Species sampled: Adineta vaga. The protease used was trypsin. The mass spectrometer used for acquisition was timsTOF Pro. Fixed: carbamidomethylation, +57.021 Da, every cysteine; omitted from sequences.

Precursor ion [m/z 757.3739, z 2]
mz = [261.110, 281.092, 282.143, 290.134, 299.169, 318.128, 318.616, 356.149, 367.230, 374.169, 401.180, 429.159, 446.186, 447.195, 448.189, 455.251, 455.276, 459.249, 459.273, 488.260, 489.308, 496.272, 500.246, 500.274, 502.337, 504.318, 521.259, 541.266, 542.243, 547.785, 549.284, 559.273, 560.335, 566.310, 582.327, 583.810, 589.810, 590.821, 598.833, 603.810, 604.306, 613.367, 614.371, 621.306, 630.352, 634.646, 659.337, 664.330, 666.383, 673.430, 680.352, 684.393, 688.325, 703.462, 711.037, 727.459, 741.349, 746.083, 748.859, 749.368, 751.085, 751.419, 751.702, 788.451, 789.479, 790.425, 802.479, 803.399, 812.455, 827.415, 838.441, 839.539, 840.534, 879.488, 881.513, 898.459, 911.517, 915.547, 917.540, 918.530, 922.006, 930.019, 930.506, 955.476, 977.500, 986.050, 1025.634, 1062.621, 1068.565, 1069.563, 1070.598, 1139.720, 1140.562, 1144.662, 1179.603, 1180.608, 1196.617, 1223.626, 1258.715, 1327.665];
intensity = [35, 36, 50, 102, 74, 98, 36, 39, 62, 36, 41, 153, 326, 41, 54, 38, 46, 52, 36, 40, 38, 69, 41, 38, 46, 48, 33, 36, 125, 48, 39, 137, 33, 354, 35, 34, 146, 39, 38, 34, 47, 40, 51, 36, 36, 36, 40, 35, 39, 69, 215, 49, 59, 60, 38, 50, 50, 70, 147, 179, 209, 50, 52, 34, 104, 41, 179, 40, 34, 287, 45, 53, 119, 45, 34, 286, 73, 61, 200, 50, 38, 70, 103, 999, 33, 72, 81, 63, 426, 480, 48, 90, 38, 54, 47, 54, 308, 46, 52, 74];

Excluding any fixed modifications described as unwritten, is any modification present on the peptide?
No, there is none to report.

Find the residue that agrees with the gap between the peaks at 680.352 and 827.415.
The peaks are 147.063 apart, matching phenylalanine (F) with residue mass 147.068.

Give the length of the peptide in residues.
It contains 12 residues.

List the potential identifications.
WMQLGAFNPFFR
Reliability: secure, 99%

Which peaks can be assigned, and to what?
290.13 is a2; 318.13 is b2; 429.16 is b3-NH3; 446.19 is b3; 542.24 is b4-NH3; 549.28 is y4-NH3; 559.27 is b4; 566.31 is y4; 664.33 is y11^2; 680.35 is y5; 748.86 is p-NH3^2; 827.42 is y6; 898.46 is y7; 955.48 is y8; 1068.57 is y9; 1069.56 is y9 isotope; 1179.60 is y10-NH3; 1180.61 is y10-NH3 isotope; 1196.62 is y10; 1327.67 is y11

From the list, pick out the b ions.
b2, b3 and b4.

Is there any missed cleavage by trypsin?
No site was missed.